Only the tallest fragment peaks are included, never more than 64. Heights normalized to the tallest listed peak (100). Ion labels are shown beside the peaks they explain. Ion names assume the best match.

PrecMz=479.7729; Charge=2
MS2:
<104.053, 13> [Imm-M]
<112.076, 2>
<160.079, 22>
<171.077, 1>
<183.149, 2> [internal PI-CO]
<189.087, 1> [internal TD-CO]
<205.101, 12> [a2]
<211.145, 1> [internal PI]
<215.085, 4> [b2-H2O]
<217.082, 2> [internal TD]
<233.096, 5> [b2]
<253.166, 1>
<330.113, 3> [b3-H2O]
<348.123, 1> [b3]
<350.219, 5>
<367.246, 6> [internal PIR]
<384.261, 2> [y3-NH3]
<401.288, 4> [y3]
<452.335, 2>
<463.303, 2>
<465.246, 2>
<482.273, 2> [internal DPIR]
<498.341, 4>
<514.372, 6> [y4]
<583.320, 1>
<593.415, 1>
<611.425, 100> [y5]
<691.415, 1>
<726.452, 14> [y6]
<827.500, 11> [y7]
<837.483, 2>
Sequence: MTDPIRIL
Match confidence: near certain
Monoisotopic mass: 957.5317 Da
Precursor mass error: -0.5 ppm
Bonds covered: 5 of 7
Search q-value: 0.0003
Order not fixed by the main ion series: R6-L8

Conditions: The sample comes from Caenorhabditis elegans. Experimental condition: strain: syp-4::ha(ie29); gfp::cosa-1(meIs8); genotype: HA-tagged SYP-4, GFP-tagged COSA-1; material: meiotic nuclei from germline; time: young adult (48 hours after L1); medium: peptone-enriched nematode growth medium with E. coli OP50; treatment: bait: anti-HA antibody (SYP-4::HA); extract: anti-HA immunoprecipitation, in-gel digestion. The protease used was chymotrypsin.